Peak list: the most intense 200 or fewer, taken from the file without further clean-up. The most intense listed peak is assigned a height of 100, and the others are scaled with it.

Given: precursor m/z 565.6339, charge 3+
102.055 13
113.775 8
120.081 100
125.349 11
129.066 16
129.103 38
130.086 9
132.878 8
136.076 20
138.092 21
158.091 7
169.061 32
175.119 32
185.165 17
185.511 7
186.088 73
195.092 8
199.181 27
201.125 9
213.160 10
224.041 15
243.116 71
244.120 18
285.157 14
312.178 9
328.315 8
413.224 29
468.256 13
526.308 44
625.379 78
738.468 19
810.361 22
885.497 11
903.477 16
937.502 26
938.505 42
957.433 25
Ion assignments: 175.119 -> y1 +R, 312.178 -> y2 +H, 413.224 -> y3 +T, 526.308 -> y4 +I, 625.379 -> y5 +V, 738.468 -> y6 +I, 810.361 -> b7, 957.433 -> b8 +F, 158.091 -> y1-NH3, 185.165 -> int. IV-CO, 213.160 -> int. IV, 120.081 -> F immonium, 136.076 -> Y immonium
Suggested sequence: KYSSDTQFIVITHR (99%)
Chemical formula: C76H119N21O23 | Monoisotopic mass: 1693.8788 Da | Error: +0.6 ppm | Bonds covered: 7 of 13

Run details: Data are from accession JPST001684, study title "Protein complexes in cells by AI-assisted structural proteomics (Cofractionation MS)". Species sampled: Bacillus subtilis subsp. subtilis str. 168. Sample conditions: strain: 168. Proteins were subjected to digestion with trypsin. Instrument = Q Exactive.